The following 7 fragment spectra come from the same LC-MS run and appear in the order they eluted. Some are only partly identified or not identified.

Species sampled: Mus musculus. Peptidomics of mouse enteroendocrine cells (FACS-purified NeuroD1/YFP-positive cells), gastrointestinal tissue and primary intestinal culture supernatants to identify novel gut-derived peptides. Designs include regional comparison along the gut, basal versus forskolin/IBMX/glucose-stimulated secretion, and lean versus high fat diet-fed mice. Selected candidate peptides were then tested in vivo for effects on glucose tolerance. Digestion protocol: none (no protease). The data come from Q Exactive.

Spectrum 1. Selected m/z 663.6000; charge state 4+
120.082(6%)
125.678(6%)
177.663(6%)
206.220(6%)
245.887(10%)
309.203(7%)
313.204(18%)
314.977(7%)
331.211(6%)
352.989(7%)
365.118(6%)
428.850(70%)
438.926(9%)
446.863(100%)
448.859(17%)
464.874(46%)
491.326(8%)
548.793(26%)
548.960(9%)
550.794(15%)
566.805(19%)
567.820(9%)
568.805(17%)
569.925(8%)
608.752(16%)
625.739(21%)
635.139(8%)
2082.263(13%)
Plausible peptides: none found

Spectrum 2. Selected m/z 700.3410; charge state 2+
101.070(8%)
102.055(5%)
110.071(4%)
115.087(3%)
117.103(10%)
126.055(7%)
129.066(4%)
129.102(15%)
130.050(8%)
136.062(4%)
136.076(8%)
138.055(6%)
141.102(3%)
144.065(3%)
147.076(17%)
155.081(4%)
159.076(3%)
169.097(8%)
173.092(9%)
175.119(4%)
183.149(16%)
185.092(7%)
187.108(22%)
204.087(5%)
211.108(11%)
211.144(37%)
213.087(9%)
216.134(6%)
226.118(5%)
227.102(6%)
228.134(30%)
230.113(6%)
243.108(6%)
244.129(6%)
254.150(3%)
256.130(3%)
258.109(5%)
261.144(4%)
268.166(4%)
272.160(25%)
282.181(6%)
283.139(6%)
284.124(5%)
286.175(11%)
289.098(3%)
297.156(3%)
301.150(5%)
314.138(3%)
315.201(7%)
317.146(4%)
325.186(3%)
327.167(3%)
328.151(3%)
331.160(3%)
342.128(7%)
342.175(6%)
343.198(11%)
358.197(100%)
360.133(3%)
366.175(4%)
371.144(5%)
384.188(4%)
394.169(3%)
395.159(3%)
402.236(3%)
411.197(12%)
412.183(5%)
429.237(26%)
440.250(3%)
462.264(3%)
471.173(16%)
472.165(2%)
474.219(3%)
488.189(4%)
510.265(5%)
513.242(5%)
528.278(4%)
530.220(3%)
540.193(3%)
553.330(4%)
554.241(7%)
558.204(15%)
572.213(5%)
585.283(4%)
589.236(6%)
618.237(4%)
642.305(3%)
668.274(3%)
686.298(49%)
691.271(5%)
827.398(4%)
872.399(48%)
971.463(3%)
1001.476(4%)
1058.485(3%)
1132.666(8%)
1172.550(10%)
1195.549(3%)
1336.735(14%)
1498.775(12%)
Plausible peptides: {"VQNSVPDEESKPA": 0.99}
Annotated peaks: 187.108 is y2+ +PA; 315.201 is y3+ +K; 402.236 is y4+ +S; 872.399 is y8+; 971.463 is y9+ +V; 1058.485 is y10+ +S; 1172.550 is y11+ +N; 228.134 is b2+ +VQ; 342.175 is b3+ +N; 528.278 is b5+ +SV; 169.097 is y2-H2O+; 642.305 is y6-H2O+; 211.108 is b2-NH3+; 411.197 is b4-H2O+; 412.183 is b4-NH3+; 510.265 is b5-H2O+; 1195.549 is b11-H2O+; 283.139 is int NSV-H2O; 301.150 is int NSV; 342.128 is int PDE; 471.173 is int PDEE; 474.219 is int EESK; 558.204 is int PDEES; 686.298 is int PDEESK; 101.070 is immonium Q; 102.055 is immonium E

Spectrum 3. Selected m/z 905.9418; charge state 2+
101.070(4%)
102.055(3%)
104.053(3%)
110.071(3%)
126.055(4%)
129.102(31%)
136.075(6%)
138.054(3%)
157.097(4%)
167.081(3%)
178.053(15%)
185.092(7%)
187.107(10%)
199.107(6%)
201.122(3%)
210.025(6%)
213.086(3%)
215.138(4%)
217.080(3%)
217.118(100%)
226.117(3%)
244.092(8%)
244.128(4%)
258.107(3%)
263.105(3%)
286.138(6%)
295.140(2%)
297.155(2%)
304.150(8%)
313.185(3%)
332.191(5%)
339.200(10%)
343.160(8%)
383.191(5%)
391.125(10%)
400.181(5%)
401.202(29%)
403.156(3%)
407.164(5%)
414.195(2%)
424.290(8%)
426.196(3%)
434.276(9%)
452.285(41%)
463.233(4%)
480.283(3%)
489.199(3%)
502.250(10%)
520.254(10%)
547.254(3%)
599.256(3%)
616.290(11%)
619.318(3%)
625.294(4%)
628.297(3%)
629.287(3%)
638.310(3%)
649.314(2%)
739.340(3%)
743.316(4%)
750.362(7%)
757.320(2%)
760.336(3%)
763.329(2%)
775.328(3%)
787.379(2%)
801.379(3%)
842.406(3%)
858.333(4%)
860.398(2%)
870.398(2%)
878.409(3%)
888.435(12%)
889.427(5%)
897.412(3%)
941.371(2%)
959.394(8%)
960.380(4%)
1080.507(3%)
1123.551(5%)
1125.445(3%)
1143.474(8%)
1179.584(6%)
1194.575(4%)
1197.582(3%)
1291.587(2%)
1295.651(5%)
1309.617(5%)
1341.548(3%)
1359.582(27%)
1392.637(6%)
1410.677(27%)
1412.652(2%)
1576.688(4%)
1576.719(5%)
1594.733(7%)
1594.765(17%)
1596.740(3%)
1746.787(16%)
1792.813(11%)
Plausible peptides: {"[Gln->pyro-Glu]-QVKIPSKDEDADTPSPT": 0.90}
Annotated peaks: 217.118 is y2+ +PT; 304.150 is y3+ +S; 401.202 is y4+ +P; 502.250 is y5+ +T; 1359.582 is y13+; 339.200 is b3+ +[Gln->pyro-Glu]-QVK; 452.285 is b4+ +I; 1123.551 is b10+; 1309.617 is b12+ +AD; 1410.677 is b13+ +T; 1594.765 is b15+ +PS; 102.055 is y1-H2O+; 199.107 is y2-H2O+; 286.138 is y3-H2O+; 383.191 is y4-H2O+; 599.256 is y6-H2O+; 434.276 is b4-H2O+; 1392.637 is b13-H2O+; 1576.719 is b15-H2O+; 424.290 is a4+; 897.412 is precursor-NH3++; 157.097 is int PS-CO; 167.081 is int PS-H2O; 185.092 is int PS; 217.080 is int DT; 244.128 is int KD; 313.185 is int PSK; 101.070 is immonium Q

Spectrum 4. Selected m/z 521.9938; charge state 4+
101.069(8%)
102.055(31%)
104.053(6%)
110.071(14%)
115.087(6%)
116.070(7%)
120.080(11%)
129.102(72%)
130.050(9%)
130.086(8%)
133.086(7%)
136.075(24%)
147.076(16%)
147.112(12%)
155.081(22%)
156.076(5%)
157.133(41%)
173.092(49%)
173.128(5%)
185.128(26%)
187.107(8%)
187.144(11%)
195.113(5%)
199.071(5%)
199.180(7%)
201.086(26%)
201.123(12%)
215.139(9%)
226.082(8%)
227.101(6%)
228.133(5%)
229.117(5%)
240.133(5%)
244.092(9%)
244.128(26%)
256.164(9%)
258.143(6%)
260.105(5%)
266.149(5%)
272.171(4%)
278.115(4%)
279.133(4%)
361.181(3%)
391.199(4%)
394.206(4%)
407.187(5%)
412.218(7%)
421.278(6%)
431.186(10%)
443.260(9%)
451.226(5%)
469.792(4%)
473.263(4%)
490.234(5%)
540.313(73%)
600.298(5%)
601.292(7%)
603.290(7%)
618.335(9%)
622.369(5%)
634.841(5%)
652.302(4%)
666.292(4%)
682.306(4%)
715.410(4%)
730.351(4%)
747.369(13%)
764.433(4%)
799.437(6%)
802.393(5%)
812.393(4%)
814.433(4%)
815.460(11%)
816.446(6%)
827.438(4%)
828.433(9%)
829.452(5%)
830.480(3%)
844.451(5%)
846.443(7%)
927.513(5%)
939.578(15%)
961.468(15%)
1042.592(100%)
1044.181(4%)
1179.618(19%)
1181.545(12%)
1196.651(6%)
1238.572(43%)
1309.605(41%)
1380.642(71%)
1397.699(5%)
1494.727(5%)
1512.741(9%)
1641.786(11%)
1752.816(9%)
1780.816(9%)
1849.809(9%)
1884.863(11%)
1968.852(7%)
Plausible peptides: {"AENEEDEHSVNYKPPAQK": 0.99}
Annotated peaks: 147.112 is y1+ +K; 443.260 is y4+ +PAQ; 540.313 is y5+ +P; 473.263 is y8++ +NYK; 634.841 is y11++ +HSV; 1397.699 is y12+ +E; 1512.741 is y13+ +D; 1641.786 is y14+ +E; 1884.863 is y16+ +NE; 201.086 is b2+ +AE; 129.102 is y1-H2O+; 130.086 is y1-NH3+; 258.143 is y2-NH3+; 1494.727 is y13-H2O+; 812.393 is y14-H2O++; 1752.816 is y15-H2O+; 173.092 is a2+; 266.149 is int PPA; 394.206 is int PPAQ; 102.055 is immonium E; 110.071 is immonium H; 136.075 is immonium Y

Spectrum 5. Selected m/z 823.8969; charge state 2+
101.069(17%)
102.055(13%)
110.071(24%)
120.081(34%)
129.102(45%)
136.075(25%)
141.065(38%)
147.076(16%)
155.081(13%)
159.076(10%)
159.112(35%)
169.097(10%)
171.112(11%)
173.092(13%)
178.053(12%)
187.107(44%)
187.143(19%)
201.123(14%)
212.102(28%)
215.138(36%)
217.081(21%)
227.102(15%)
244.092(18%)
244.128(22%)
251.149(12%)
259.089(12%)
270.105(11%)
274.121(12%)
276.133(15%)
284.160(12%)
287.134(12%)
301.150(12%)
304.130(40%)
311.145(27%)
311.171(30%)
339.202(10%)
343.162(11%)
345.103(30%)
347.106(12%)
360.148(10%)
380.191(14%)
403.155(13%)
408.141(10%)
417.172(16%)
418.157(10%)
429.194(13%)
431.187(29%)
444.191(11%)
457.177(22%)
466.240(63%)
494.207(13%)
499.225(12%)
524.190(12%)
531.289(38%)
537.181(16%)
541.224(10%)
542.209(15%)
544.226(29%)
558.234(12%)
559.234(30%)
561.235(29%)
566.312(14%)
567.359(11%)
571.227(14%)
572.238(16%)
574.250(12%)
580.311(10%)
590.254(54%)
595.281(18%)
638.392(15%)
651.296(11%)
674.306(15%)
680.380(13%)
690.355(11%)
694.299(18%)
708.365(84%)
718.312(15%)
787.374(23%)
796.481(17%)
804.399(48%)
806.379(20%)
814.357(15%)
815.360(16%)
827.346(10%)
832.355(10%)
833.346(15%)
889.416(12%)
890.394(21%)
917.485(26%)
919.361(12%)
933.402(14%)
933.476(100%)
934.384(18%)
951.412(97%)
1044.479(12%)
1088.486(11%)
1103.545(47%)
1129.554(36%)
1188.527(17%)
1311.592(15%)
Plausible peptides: {"SVNNEGEIC[Carbamidomethyl]IKGNNV": 0.90}
Annotated peaks: 531.289 is y5+; 804.399 is y7+ +C[Carbamidomethyl]I; 917.485 is y8+ +I; 1103.545 is y10+ +GE; 187.107 is b2+ +SV; 301.150 is b3+ +N; 544.226 is b5+ +NE; 787.374 is y7-NH3+; 169.097 is b2-H2O+; 159.112 is a2+; 102.055 is immonium E

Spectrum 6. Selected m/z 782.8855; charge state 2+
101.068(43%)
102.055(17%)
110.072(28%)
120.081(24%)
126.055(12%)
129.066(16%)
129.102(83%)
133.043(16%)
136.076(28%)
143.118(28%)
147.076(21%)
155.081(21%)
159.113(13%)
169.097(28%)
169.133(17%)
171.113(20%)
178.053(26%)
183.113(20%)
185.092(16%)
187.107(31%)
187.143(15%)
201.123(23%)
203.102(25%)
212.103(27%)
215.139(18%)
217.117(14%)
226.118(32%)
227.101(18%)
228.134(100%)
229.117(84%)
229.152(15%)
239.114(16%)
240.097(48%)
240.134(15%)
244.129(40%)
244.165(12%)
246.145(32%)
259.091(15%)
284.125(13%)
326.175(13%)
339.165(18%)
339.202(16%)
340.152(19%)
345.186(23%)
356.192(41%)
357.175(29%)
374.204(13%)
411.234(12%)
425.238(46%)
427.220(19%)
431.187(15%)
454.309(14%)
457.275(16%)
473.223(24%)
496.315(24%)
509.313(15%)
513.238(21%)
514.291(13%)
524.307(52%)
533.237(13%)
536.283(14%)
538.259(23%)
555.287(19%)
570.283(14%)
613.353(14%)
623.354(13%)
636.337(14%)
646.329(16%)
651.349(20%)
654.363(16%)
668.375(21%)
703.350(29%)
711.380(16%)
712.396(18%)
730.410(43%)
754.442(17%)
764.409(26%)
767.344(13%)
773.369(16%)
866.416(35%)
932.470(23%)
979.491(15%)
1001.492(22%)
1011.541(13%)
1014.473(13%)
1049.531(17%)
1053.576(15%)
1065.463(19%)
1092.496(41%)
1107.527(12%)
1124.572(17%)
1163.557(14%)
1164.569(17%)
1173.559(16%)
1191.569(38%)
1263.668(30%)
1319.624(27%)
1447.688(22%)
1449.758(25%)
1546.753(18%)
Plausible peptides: {"KTNLSSVSDC[Carbamidomethyl]VQQV": 0.99}
Annotated peaks: 246.145 is y2+ +QV; 374.204 is y3+ +Q; 457.275 is b4+; 730.410 is b7+ +SSV; 932.470 is b9+ +SD; 1092.496 is b10+ +C[Carbamidomethyl]; 1191.569 is b11+ +V; 1319.624 is b12+ +Q; 1447.688 is b13+ +Q; 228.134 is y2-H2O+; 229.117 is y2-NH3+; 356.192 is y3-H2O+; 357.175 is y3-NH3+; 712.396 is b7-H2O+; 1173.559 is b11-H2O+; 133.043 is immonium C(cam)

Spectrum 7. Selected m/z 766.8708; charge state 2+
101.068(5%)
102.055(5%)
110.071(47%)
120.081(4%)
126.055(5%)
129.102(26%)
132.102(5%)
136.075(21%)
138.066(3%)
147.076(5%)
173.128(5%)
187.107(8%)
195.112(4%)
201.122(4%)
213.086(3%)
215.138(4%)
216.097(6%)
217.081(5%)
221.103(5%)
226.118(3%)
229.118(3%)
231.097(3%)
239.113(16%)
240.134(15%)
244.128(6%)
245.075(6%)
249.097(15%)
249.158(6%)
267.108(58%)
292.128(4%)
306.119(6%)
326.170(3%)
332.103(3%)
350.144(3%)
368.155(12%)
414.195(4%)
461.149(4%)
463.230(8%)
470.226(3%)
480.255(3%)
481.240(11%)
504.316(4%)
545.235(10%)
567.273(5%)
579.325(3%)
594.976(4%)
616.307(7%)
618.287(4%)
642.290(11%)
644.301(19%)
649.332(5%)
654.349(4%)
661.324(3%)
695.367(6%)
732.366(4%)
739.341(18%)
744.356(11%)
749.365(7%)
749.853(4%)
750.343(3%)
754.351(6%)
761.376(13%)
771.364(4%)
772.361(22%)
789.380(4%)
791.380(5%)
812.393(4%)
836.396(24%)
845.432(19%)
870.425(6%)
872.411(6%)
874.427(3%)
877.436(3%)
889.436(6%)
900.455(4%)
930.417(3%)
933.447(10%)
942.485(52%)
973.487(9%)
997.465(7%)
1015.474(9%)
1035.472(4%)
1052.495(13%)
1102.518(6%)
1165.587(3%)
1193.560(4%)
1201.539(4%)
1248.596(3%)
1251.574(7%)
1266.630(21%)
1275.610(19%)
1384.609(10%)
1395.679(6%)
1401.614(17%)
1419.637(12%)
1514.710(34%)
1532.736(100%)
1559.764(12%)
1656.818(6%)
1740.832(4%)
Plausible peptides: {"HETLYQKDSQGNL": 0.99}
Annotated peaks: 132.102 is y1+ +L; 761.376 is y7+; 889.436 is y8+ +Q; 1052.495 is y9+ +Y; 1165.587 is y10+ +L; 1266.630 is y11+ +T; 1395.679 is y12+ +E; 267.108 is b2+ +HE; 368.155 is b3+ +T; 481.240 is b4+ +L; 644.301 is b5+ +Y; 772.361 is b6+ +Q; 900.455 is b7+ +K; 1015.474 is b8+ +D; 1102.518 is b9+ +S; 229.118 is y2-NH3+; 414.195 is y4-NH3+; 744.356 is y7-NH3+; 872.411 is y8-NH3+; 1035.472 is y9-NH3+; 249.097 is b2-H2O+; 350.144 is b3-H2O+; 463.230 is b4-H2O+; 754.351 is b6-H2O+; 997.465 is b8-H2O+; 1384.609 is b12-NH3+; 239.113 is a2+; 616.307 is a5+; 1532.736 is precursor+; 102.055 is immonium E; 110.071 is immonium H; 136.075 is immonium Y